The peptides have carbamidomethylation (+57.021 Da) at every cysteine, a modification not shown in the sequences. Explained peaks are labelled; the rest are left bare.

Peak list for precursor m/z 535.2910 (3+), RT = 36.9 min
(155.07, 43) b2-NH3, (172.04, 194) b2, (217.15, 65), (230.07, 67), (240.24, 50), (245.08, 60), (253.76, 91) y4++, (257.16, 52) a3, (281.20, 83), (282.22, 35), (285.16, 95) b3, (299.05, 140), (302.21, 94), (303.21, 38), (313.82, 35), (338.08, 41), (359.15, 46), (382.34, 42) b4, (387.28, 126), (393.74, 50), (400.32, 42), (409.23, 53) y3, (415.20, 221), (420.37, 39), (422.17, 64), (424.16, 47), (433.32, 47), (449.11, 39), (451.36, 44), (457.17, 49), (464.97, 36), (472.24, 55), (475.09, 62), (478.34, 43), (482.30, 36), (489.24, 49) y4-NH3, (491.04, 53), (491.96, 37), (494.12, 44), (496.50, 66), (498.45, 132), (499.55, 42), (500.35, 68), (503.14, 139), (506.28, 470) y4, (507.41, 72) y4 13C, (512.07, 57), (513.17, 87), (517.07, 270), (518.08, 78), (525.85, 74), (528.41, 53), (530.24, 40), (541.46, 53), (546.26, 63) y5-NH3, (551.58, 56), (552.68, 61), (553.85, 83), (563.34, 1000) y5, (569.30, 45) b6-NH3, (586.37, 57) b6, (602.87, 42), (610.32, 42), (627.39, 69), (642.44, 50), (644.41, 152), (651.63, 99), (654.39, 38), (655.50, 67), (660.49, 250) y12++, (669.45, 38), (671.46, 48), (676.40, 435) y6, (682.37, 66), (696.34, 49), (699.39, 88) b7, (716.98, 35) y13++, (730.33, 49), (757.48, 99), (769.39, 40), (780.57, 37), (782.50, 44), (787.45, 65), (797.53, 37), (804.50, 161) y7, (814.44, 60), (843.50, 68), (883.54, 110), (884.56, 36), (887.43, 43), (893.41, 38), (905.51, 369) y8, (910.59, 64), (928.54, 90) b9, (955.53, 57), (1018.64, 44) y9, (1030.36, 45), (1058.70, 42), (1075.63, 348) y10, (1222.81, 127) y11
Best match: GNLPFGITQIGPAYR (0.99)
Elemental formula: C74H114N20O20
Monoisotopic mass: 1602.8518 Da
Precursor error: -0.4 ppm
Bonds covered: 11 of 14
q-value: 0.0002

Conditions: Recorded for this sample: run type: fraction series; organism: Candidatus Nanohaloarchaeum antarcticus with Halorubrum lacusprofundi (enrichment co-culture); material: cells (whole cell protein extract); extract: SDS-PAGE gel slice, in-gel trypsin digest; fraction: gel slice 95-175 kDa. The protease here was trypsin. Analysis was carried out on Orbitrap Fusion Lumos. Fragment m/z values are accurate only to about 0.5.